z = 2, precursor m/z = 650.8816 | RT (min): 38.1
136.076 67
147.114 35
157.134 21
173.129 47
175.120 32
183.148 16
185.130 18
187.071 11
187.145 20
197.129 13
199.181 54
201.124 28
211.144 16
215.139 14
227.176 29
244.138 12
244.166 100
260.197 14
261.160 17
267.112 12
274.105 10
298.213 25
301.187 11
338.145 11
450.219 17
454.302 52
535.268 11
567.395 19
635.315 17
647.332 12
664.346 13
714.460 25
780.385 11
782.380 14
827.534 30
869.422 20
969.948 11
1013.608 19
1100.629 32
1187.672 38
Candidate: ISSGELFLPIPK (prob. 99%)
Theoretical neutral mass: 1299.7438 Da
Cleavages seen: 9 of 11
Residues the ladder does not order: G4-E5, P9-I10
Peak identities: y1 at 147.114, y2 at 244.166, y4 at 454.302, y5 at 567.395, y6 at 714.460, y7 at 827.534, y9 at 1013.608, y10 at 1100.629, y11 at 1187.672, b2 at 201.124, a2 at 173.129, int. LP-CO at 183.148, int. GE at 187.071, int. LP at 211.144, int. LF at 261.160, int. SGE at 274.105

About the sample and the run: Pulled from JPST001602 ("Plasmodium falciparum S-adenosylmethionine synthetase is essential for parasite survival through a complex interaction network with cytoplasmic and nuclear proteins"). Recorded for this sample: organism: Plasmodium falciparum; strain: NF54; extract: streptavidin pull-down of biotinylated proteins; method: nanoLC-MS/MS Orbitrap Exploris 480 DDA positive mode. The proteins underwent trypsin digestion. Fragmentation: HCD.